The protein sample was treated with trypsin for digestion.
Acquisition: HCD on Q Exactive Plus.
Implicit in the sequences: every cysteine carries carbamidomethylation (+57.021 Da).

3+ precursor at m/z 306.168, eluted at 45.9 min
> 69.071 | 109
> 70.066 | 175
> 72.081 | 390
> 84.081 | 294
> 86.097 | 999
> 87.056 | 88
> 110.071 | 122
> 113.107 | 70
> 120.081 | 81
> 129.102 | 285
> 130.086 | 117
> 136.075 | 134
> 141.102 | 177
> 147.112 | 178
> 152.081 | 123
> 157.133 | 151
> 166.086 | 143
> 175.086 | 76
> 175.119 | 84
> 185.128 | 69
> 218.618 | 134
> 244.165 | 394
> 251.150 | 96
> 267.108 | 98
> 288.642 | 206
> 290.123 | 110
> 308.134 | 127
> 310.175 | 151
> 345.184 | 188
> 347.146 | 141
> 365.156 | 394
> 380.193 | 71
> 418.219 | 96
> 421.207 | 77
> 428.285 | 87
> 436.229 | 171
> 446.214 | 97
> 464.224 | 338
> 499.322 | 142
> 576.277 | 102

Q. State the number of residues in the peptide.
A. Its length is 7 residues.

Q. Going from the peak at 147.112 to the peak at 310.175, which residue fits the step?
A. The two peaks differ by 163.063; this matches tyrosine (Y), residue mass 163.063.

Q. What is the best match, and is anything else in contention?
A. {"NLLHEYK": "98%"}

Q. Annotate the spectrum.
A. [(84.081, "imm(K-NH3)"), (86.097, "imm(L/I)"), (87.056, "a1"), (110.071, "imm(H)"), (129.102, "y1-H2O"), (130.086, "y1-NH3"), (136.075, "imm(Y)"), (147.112, "y1"), (288.642, "y4++"), (310.175, "y2"), (345.184, "y5++"), (380.193, "internal LHE"), (421.207, "y3-H2O"), (576.277, "y4")]

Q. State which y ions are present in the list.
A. y1, y2, y4 and y5.